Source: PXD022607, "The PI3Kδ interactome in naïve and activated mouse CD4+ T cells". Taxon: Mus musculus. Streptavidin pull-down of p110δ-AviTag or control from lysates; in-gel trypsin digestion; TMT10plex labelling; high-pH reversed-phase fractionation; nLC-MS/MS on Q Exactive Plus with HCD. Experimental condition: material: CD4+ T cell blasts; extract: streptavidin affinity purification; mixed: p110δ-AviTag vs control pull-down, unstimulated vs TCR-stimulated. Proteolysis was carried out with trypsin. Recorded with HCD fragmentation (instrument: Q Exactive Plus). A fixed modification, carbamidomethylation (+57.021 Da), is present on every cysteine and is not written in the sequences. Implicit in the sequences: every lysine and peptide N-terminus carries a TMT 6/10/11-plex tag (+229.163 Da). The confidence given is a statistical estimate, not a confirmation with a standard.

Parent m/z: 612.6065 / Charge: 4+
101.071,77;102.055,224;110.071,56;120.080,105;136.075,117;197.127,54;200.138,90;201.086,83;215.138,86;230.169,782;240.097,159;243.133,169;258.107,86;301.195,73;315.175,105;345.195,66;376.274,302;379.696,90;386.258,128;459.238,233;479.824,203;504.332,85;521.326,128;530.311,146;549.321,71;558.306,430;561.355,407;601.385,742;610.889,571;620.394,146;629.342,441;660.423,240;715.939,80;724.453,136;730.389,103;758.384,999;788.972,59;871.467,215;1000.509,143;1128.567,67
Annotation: y1+ 376.27 | y2+ 504.33 | y3+ 601.39 | y3++ 301.20 | y4++ 479.82 | y5++ 561.36 | y6++ 610.89 | y7++ 660.42 | y8++ 724.45 | y9++ 788.97 | b1+ 345.20 | b2+ 459.24 | b3+ 558.31 | b4+ 629.34 | b5+ 758.38 | b6+ 871.47 | b7+ 1000.51 | b8+ 1128.57 | y8-NH3++ 715.94 | a3+ 530.31 | a5+ 730.39 | AE internal 201.09 | EL-CO internal 215.14 | EQ-H2O internal 240.10 | EL internal 243.13 | EQ internal 258.11 | YK internal 521.33 | VYK internal 620.39 | immonium Q 101.07 | immonium E 102.06 | immonium Y 136.08 | cleaved tag 230.17
Likeliest peptide: DNVAELEQVVYKPQK (prob. 0.99)
Modified residues: only the fixed ones; Formula: C102[13C]12H186N23[15N]3O32; Calculated monoisotopic mass: 2446.4040 Da; Mass error: -2.9 ppm; Share of listed intensity explained: 92%; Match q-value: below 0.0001; Measured neutral mass: 2446.397 Da; Residues whose order the peaks leave open: none